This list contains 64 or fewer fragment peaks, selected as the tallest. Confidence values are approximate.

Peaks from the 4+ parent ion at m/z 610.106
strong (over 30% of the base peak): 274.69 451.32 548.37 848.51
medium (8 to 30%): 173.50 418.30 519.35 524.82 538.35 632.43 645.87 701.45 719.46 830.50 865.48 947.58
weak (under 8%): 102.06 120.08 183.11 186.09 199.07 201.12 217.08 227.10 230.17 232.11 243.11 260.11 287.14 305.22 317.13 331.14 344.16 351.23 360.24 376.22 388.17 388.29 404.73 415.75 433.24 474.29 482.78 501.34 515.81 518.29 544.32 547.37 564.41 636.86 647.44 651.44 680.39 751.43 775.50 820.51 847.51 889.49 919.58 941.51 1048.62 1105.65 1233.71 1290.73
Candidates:
1) (+304.21)-LTLSEVTGQGLC(+57.02)VGAVPK(+304.21) 99%
Monoisotopic mass: 2436.3907 Da | Intensity explained: 72% | Bond coverage: 14 of 17 | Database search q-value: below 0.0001 | Measured neutral mass: 2436.395 Da | Residues whose order the peaks leave open: L11-V13, G14-A15
Peak identities:
imm E: 102.06
int. LS-H2O: 183.11
int. GQ: 186.09
int. SE-H2O: 199.07
int. LS: 201.12
int. SE: 217.08
int. C(+57.02)V-CO: 232.11
int. GQG: 243.11
int. C(+57.02)V: 260.11
y2++: 274.69
int. TGQ: 287.14
tag ion: 305.22
int. C(+57.02)VG: 317.13
int. GLC(+57.02): 331.14
int. TGQG: 344.16
y4-NH3++: 351.23
int. C(+57.02)VGA: 388.17
b1+: 418.30
y1+: 451.32
b2-H2O+: 501.34
b2+: 519.35
y2+: 548.37
b3+: 632.43
y3+: 647.44
b4-H2O+: 701.45
b4+: 719.46
y5+: 775.50
a5+: 820.51
b5-H2O+: 830.50
b5+: 848.51
a6+: 919.58
b6+: 947.58
b7+: 1048.62
b8+: 1105.65
b9+: 1233.71
b10+: 1290.73

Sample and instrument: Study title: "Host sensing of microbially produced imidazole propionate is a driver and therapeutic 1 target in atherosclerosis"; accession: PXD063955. Biological source: Mus musculus. Digestion was done with trypsin. Instrument and fragmentation method: Orbitrap Fusion, HCD.